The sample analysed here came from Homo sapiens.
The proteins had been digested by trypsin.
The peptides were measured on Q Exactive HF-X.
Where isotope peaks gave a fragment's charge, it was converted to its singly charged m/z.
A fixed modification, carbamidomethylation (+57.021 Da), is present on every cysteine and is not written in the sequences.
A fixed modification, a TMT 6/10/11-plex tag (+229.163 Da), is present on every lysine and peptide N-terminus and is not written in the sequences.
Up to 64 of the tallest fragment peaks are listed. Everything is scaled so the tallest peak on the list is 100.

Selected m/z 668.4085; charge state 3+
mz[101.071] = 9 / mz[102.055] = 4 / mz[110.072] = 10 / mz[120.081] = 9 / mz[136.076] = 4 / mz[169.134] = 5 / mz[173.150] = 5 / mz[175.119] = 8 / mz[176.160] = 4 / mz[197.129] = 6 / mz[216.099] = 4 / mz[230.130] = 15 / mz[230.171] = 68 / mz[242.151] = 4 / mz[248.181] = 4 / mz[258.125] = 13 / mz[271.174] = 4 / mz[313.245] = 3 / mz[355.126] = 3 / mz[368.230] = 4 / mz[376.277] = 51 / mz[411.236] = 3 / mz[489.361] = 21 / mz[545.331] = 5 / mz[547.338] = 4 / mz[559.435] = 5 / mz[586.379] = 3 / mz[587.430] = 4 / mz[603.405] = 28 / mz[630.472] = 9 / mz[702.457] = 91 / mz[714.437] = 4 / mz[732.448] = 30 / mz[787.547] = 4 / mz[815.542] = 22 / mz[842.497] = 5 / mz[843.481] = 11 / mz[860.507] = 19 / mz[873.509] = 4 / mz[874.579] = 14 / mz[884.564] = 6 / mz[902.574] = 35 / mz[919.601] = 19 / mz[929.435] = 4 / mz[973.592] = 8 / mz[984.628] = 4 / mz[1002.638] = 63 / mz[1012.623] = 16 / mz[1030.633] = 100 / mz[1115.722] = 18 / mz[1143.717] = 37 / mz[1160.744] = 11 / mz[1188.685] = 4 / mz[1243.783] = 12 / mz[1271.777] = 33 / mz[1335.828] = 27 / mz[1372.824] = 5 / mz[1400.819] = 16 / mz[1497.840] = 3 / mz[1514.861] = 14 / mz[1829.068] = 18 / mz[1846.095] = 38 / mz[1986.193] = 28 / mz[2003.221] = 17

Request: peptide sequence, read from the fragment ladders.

Given a precursor m/z of 668.4085 and a charge of 3+, the neutral mass equals 2002.204 Da.

The y-ion series, read from the C-terminus, with a start of 19.018 (water plus a proton):
y1 376.277: +357.259 = K(+229.16)
y2 489.361: +113.084 = L/I
y3 603.405: +114.044 = N
y4 732.448: +129.043 = E
y5 860.507: +128.059 = Q
y6 973.592: +113.085 = L/I
y8 1188.685: +215.093 = possibly N + T, or Q + S (order not shown)
Remainder from the last y ion to MH+: 814.53 = an unresolved gap

Beginning at a proton (1.007), read the b ions from the N-terminus:
b1 587.430: +586.423 = K(+229.16) with the terminal +229.16
b2 702.457: +115.027 = D
b3 815.542: +113.085 = L/I
b4 902.574: +87.032 = S
b5 1030.633: +128.059 = Q
b6 1143.717: +113.084 = L/I
b7 1271.777: +128.060 = Q
b8 1400.819: +129.042 = E
b9 1514.861: +114.042 = N
Gap from the last b ion to MH+ - H2O: 470.34 = possibly K(+229.16) + L/I (order not shown)

Peptide: KDLSQLQENLK | calculated mass: 2002.203 Da. Telling L from I takes more than these masses.

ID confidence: 0.99
What each peak is: 376.277: y(1)+ | 489.361: y(2)+ | 603.405: y(3)+ | 732.448: y(4)+ | 860.507: y(5)+ | 973.592: y(6)+ | 1188.685: y(8)+ | 587.430: b(1)+ | 702.457: b(2)+ | 815.542: b(3)+ | 902.574: b(4)+ | 1030.633: b(5)+ | 1143.717: b(6)+ | 1271.777: b(7)+ | 1400.819: b(8)+ | 1514.861: b(9)+ | 586.379: y(3)-NH3+ | 714.437: y(4)-H2O+ | 842.497: y(5)-H2O+ | 843.481: y(5)-NH3+ | 884.564: b(4)-H2O+ | 1012.623: b(5)-H2O+ | 1497.840: b(9)-NH3+ | 559.435: a(1)+ | 787.547: a(3)+ | 874.579: a(4)+ | 1002.638: a(5)+ | 1115.722: a(6)+ | 1243.783: a(7)+ | 1372.824: a(8)+ | 2003.221: precursor+ | 216.099: internal-SQ | 242.151: internal-QL | 101.071: imm Q | 102.055: imm E | 230.171: tag ion